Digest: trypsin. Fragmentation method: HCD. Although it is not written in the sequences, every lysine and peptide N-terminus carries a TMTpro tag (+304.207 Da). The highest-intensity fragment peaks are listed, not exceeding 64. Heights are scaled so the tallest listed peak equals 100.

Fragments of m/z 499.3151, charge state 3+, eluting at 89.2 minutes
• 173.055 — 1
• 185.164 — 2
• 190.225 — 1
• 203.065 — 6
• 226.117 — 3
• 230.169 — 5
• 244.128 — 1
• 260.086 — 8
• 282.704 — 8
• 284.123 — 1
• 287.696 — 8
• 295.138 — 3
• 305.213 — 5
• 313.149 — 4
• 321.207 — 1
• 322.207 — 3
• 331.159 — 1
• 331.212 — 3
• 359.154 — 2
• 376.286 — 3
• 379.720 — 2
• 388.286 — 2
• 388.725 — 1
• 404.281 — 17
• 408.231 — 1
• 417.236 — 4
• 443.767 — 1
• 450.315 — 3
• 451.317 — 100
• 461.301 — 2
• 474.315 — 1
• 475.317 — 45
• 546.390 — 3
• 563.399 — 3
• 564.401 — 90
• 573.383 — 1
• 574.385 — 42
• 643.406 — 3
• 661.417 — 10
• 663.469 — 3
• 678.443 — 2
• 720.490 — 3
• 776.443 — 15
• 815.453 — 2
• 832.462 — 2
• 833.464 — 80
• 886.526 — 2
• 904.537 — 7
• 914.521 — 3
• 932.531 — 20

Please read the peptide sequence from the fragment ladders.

Precursor record: m/z 499.3151 | charge 3+ | neutral mass 1494.923 Da.

y ladder from the C-terminus, baseline water + proton = 19.018:
y1 451.317: +432.299 = K(+304.21)
y2 564.401: +113.084 = L/I
y3 663.469: +99.068 = V
y4 720.490: +57.021 = G
Interval from the last y ion to the full peptide (MH+): 775.44 = unidentified residues

Beginning at a proton (1.007), read the b ions from the N-terminus:
b1 404.281: +403.274 = V with the terminal +304.21
b2 475.317: +71.036 = A
b3 574.385: +99.068 = V
b4 661.417: +87.032 = S
b5 776.443: +115.026 = D
b6 833.464: +57.021 = G
b7 932.531: +99.067 = V
MH+ less water exceeds the last b ion by 545.39, corresponding to maybe K(+304.21) + L/I; order not shown

The peptide comes out as VAVSDGVIK, calculated mass 1494.927 Da. Caveat: nothing in these steps tells L from I.

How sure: near certain, 99%
What each peak is: 173.055 DG internal, 203.065 SD internal, 260.086 SDG internal, 282.704 y2(2+), 305.213 tag ion, 359.154 VSDG internal, 376.286 a1, 404.281 b1, 451.317 y1, 475.317 b2, 546.390 a3, 564.401 y2, 574.385 b3, 643.406 b4-H2O, 661.417 b4, 663.469 y3, 720.490 y4, 776.443 b5, 815.453 b6-H2O, 833.464 b6, 904.537 y6-H2O, 914.521 b7-H2O, 932.531 b7